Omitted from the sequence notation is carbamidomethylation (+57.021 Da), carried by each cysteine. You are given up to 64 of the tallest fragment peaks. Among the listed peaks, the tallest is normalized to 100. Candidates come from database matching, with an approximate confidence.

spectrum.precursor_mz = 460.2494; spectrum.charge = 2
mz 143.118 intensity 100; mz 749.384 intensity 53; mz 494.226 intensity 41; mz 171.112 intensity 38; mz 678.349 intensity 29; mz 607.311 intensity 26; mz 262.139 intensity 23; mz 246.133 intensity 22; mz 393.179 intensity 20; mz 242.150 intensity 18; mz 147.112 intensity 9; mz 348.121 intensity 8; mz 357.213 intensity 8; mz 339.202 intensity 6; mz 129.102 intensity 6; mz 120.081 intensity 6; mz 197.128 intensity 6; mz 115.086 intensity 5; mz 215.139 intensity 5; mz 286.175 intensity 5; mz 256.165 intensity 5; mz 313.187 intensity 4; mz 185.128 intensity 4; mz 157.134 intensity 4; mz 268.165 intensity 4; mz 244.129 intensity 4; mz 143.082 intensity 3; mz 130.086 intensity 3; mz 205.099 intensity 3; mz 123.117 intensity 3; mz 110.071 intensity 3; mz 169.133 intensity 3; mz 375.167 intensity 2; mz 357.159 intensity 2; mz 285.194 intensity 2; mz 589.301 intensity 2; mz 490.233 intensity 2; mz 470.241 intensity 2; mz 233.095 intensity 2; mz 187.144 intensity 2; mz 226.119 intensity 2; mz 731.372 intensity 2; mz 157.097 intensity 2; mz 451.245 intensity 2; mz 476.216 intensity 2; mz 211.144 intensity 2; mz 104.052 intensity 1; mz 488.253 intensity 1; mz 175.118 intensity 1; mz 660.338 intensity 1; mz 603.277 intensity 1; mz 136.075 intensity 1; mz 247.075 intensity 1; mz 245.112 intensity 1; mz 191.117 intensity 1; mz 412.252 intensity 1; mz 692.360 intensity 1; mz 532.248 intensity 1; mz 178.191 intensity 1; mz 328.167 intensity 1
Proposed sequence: GLAAITMDK (firm)
Modified residues: none | Elemental formula: C39H70N10O13S | Mass error: -0.2 ppm | Bonds covered: 7 of 8 | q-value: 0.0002 | Order not fixed by the main ion series: G1-L2
Marked peaks:
ion	m/z
y1	147.11
y2	262.14
y3	393.18
y4	494.23
y5	607.31
y6	678.35
y7	749.38
b2	171.11
b3	242.15
b4	313.19
y1-H2O	129.10
y1-NH3	130.09
y2-H2O	244.13
y2-NH3	245.11
y3-H2O	375.17
y4-H2O	476.22
y5-H2O	589.30
y6-H2O	660.34
y7-H2O	731.37
a2	143.12
a4	285.19
prec-H2O²⁺	451.25
AA-CO internal	115.09
AA internal	143.08
LA-CO internal	157.13
LA internal	185.13
IT-CO internal	187.14
IT-H2O internal	197.13
TM-CO internal	205.10
IT internal	215.14
TM internal	233.10
MD internal	247.08
LAA internal	256.17
AIT-H2O internal	268.17
AIT internal	286.18
TMD internal	348.12
AAIT internal	357.21
M immonium	104.05

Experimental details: The protein sample was treated with trypsin for digestion. Acquired on Orbitrap Fusion Lumos.